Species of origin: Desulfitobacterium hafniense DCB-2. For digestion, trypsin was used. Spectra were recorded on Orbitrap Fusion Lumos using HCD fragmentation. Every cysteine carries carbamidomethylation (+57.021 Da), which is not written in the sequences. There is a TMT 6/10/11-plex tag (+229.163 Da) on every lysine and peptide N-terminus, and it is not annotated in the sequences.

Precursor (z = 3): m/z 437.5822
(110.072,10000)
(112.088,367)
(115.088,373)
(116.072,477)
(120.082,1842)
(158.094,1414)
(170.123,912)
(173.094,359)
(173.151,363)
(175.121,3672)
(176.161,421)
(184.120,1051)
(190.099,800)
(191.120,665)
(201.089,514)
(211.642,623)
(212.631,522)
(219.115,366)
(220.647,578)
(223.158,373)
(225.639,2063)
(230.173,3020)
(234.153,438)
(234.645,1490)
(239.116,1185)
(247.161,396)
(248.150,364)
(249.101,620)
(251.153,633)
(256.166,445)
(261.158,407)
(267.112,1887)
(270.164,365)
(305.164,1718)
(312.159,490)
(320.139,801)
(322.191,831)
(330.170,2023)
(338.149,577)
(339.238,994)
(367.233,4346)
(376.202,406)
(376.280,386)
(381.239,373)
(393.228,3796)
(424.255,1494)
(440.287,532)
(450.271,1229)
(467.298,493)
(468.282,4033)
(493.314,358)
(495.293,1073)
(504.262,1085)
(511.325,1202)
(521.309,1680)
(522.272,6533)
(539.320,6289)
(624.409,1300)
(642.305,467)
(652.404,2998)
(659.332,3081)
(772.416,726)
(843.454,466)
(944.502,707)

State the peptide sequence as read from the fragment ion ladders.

With a charge of 3+, the precursor at m/z 437.5822 amounts to 1309.725 Da as a neutral molecule.

y ladder, starting at 19.018 for water plus a proton, read from the C-terminus:
y1 175.121: +156.103 = R
y2 322.191: +147.070 = F
y3 393.228: +71.037 = A
y4 522.272: +129.044 = E
y5 659.332: +137.060 = H
y6 772.416: +113.084 = L/I
y7 843.454: +71.038 = A
y8 944.502: +101.048 = T
Whole peptide (MH+) minus the last y ion: 366.23 = H with the terminal +229.16

The b series goes from the N-terminus, and its starting value is a proton (1.007):
b1 367.233: +366.226 = H with the terminal +229.16
b2 468.282: +101.049 = T
b3 539.320: +71.038 = A
b4 652.404: +113.084 = L/I

Spectrum assigned to HTALHEAFR (calc. 1309.709 Da). Note that the steps do not separate L from I.

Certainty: 0.99
Fragment annotation: {"imm. H": 110.072, "imm. R-17": 112.088, "imm. F": 120.082, "y1-17": 158.094, "int. TA": 173.094, "y1": 175.121, "b1^2": 184.120, "int. AF-28": 191.120, "int. EA": 201.089, "int. AF": 219.115, "int. LH-28": 223.158, "b2-18^2": 225.639, "intact tag": 230.173, "b2^2": 234.645, "int. HE-28": 239.116, "int. HE-18": 249.101, "int. LH": 251.153, "b3-18^2": 261.158, "int. HE": 267.112, "b3^2": 270.164, "y2-17": 305.164, "int. HEA-18": 320.139, "y2": 322.191, "y5^2": 330.170, "int. HEA": 338.149, "a1": 339.238, "b1": 367.233, "y3-17": 376.202, "y3": 393.228, "a2": 440.287, "b2-18": 450.271, "b2": 468.282, "y4-18": 504.262, "a3": 511.325, "b3-18": 521.309, "y4": 522.272, "b3": 539.320, "a4": 624.409, "y5-17": 642.305, "b4": 652.404, "y5": 659.332, "y6": 772.416, "y7": 843.454, "y8": 944.502}